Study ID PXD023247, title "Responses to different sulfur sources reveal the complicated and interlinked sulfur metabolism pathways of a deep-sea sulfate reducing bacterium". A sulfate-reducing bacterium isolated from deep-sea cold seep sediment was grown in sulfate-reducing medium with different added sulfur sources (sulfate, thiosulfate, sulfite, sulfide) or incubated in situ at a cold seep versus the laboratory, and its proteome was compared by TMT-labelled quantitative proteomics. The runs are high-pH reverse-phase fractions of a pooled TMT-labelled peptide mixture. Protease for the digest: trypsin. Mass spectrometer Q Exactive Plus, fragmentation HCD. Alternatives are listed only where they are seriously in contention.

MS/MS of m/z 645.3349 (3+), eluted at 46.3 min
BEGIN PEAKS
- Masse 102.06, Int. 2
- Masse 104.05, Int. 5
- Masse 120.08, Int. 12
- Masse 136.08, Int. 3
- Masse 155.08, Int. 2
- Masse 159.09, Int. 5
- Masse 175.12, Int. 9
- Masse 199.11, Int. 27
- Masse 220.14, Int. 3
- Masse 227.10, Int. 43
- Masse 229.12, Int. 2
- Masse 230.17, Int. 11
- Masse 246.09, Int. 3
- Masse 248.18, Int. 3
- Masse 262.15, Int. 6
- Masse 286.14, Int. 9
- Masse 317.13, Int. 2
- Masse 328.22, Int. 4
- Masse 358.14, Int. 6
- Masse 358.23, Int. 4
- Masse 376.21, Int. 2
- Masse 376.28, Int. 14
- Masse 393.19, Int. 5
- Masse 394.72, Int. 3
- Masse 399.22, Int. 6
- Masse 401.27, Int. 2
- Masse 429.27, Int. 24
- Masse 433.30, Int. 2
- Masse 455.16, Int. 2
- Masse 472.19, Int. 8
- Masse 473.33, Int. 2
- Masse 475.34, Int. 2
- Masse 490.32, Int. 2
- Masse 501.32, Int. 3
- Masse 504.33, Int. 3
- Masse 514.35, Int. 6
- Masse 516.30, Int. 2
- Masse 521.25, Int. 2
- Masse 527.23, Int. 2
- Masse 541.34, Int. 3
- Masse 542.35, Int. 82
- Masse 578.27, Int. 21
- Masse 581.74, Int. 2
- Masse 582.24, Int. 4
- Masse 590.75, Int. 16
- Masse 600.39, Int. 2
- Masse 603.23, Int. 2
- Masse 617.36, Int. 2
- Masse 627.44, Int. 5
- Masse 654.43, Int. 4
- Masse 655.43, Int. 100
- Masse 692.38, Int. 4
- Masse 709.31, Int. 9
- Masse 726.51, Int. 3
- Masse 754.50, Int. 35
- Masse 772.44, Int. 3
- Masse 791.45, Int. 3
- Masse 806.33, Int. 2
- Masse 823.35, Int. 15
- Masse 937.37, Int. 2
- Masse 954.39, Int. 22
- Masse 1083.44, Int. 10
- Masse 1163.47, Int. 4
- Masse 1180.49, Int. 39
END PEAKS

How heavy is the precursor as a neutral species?
In daltons, 1932.983, from (m/z − 1.00728) × 3.

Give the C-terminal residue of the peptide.
R (arginine).

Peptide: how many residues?
Length: 16 residues.

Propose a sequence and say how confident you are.
(tmt)-GAAILVPEMNMGQMSR
P(correct): 99%
Alternative assignments: none

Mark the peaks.
imm(E) 102.06; imm(M) 104.05; y1+ 175.12; int(PE-CO) 199.11; int(PE) 227.10; tag ion 230.17; int(MN) 246.09; y2+ 262.15; int(MGQ) 317.13; int(PEM) 358.14; b2+ 358.23; y3+ 393.19; a3+ 401.27; b3+ 429.27; int(PEMN) 472.19; a4+ 514.35; y4+ 521.25; b4+ 542.35; y5+ 578.27; y10-H2O++ 581.74; y10-NH3++ 582.24; y10++ 590.75; int(PEMNM) 603.23; a5+ 627.44; b5+ 655.43; y6+ 709.31; a6+ 726.51; b6+ 754.50; y7-NH3+ 806.33; y7+ 823.35; y8-NH3+ 937.37; y8+ 954.39; y9+ 1083.44; y10-NH3+ 1163.47; y10+ 1180.49